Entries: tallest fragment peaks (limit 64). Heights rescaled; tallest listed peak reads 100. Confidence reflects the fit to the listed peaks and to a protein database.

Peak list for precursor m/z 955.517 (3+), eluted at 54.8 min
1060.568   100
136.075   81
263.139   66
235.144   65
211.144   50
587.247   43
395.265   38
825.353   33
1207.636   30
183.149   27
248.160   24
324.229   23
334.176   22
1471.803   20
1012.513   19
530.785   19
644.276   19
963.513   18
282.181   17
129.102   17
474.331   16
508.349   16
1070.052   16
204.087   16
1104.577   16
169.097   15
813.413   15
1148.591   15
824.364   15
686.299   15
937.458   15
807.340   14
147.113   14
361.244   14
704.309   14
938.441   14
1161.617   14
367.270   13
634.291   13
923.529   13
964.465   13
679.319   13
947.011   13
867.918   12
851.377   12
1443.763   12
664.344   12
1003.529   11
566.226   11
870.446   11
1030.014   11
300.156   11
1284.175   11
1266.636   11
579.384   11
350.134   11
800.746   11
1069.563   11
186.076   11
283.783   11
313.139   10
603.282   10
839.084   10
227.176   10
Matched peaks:
ion	m/z
y9	1060.568
immonium Y	136.075
b2	263.139
a2	235.144
internal-PL	211.144
internal-PPYND	587.247
internal-APLL	395.265
y10	1207.636
internal-PL-CO	183.149
y2	248.160
internal-PLL	324.229
b3	334.176
y18++	1012.513
y9++	530.785
y8	963.513
internal-APL	282.181
y1-H2O	129.102
y4	474.331
internal-PLLAL	508.349
y20++	1104.577
internal-AP	169.097
y1	147.113
y3	361.244
y12	1443.763
internal-LL	227.176
Top candidate: YVAPLLALLGDGHTHVFPPYNDILTK [90%]
Modifications: none | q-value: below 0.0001

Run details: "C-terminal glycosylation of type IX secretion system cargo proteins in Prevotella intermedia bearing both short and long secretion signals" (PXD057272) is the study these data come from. Biological source: Prevotella intermedia ATCC 25611 = DSM 20706. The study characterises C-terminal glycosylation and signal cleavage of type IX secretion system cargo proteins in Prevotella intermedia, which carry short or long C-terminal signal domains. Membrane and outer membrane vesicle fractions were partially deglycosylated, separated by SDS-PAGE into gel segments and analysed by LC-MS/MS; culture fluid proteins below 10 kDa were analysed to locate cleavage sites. Recorded for this sample: strain: ATCC 25611; medium: brain-heart infusion and tryptic soy broth with hemin, vitamin K and cysteine; time: 24 h growth. Proteolytic enzyme: trypsin. Instrument = Orbitrap Fusion Lumos.